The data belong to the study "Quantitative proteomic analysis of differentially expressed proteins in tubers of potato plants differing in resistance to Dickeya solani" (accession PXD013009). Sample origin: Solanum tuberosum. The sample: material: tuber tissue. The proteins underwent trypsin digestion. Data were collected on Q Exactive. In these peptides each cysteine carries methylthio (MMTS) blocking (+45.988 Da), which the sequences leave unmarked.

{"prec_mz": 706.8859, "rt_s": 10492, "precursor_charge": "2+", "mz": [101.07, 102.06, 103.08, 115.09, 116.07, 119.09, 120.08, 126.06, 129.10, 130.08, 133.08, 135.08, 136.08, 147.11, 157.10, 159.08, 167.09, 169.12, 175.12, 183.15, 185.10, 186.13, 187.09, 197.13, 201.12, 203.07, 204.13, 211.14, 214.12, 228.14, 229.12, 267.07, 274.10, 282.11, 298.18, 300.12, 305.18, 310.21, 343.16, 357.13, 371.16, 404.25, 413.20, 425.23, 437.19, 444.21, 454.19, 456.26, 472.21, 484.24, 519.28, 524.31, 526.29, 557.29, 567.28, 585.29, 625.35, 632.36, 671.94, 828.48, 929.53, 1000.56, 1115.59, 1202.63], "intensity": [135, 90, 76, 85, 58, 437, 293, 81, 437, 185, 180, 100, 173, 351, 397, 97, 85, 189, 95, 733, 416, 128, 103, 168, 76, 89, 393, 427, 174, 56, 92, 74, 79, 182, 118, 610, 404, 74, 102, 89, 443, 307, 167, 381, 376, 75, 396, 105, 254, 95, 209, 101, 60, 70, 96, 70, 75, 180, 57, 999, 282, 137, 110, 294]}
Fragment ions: 147.11 y1, 204.13 y2, 305.18 y3, 404.25 y4, 519.28 y5, 632.36 y6, 828.48 y8, 929.53 y9, 1000.56 y10, 1115.59 y11, 1202.63 y12, 211.14 b2, 298.18 b3, 413.20 b4, 484.24 b5, 585.29 b6, 456.26 y9-H2O++, 567.28 b6-H2O, 183.15 a2, 557.29 a6, 197.13 int. PV, 201.12 int. VT, 229.12 int. LD, 274.10 int. SDA, 282.11 int. PSD-H2O, 300.12 int. PSD, 371.16 int. PSDA, 472.21 int. PSDAT, 524.31 int. PVLDV, 625.35 int. PVLDVT
Likeliest peptide: LPSDATPVLDVTGK
Assignment confidence: firm, 99%
Modified residues: none
Theoretical neutral mass: 1411.7559 Da
Error: +1.0 ppm
Cleavages seen: 11 of 13
Precursor neutral mass: 1411.757 Da
Residues the ladder does not order: L1-P2, P7-V8